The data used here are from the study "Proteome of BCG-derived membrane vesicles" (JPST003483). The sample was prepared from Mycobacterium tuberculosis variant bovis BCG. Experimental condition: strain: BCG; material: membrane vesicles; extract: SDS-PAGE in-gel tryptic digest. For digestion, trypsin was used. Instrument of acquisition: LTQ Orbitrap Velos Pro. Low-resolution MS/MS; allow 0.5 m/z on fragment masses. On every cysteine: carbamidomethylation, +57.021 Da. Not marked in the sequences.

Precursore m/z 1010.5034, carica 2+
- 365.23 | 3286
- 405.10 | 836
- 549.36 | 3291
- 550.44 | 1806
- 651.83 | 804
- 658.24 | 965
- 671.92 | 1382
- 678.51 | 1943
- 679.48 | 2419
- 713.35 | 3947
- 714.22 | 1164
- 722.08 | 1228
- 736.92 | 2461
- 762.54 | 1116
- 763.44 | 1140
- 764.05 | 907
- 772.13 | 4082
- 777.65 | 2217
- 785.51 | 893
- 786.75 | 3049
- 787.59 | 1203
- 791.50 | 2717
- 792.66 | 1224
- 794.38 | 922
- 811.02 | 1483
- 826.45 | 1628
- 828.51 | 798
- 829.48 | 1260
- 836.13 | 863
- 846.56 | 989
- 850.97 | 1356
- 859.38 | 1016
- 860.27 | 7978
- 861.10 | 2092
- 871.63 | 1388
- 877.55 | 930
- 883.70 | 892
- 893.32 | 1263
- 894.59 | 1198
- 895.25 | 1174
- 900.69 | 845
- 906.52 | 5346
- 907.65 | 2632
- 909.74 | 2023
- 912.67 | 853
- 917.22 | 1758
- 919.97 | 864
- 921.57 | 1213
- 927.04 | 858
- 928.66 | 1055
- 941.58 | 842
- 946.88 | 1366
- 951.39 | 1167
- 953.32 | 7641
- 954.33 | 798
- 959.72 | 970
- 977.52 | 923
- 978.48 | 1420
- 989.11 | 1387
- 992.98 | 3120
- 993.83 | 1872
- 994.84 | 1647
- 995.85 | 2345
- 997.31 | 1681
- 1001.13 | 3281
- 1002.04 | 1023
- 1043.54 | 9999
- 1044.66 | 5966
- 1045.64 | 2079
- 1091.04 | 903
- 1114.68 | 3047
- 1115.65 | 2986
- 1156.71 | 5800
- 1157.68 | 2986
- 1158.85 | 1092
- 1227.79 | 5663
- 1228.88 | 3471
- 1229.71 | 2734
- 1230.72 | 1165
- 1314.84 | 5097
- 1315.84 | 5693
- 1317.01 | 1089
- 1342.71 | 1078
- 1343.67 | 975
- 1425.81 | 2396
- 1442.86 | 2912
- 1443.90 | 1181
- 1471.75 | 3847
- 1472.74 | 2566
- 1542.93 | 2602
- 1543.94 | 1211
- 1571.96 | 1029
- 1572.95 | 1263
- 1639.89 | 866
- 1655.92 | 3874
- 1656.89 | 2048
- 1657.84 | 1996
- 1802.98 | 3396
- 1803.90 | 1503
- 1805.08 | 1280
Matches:
1) DSVFEQSALHDLEALFAK (near certain)
Modified residues: none | Elemental formula: C91H138N22O30 | Calculated monoisotopic mass: 2018.9949 Da | Mass error: -1.3 ppm | Intensity explained: 57% | Bonds covered: 16 of 17
Assigned peaks: y3+ 365.23, y5+ 549.36, y6+ 678.51, y13++ 722.08, b14++ 772.13, y14++ 786.75, y7+ 791.50, y7+ iso1 792.66, b15++ 828.51, y15++ 860.27, y8+ 906.52, y8+ iso1 907.65, y16++ 909.74, y17++ 953.32, b9+ 977.52, p-H2O++ 1001.13, y9+ 1043.54, y9+ iso1 1044.66, b10+ 1114.68, y10+ 1156.71, y10+ iso1 1157.68, y11+ 1227.79, y11+ iso1 1228.88, y12+ 1314.84, b12+ 1342.71, b12+ iso1 1343.67, y13-NH3+ 1425.81, y13+ 1442.86, y13+ iso1 1443.90, b13+ 1471.75, b13+ iso1 1472.74, b14+ 1542.93, b14+ iso1 1543.94, y14+ 1571.96, b15+ 1655.92, b15+ iso1 1656.89, b16+ 1802.98, b16+ iso1 1803.90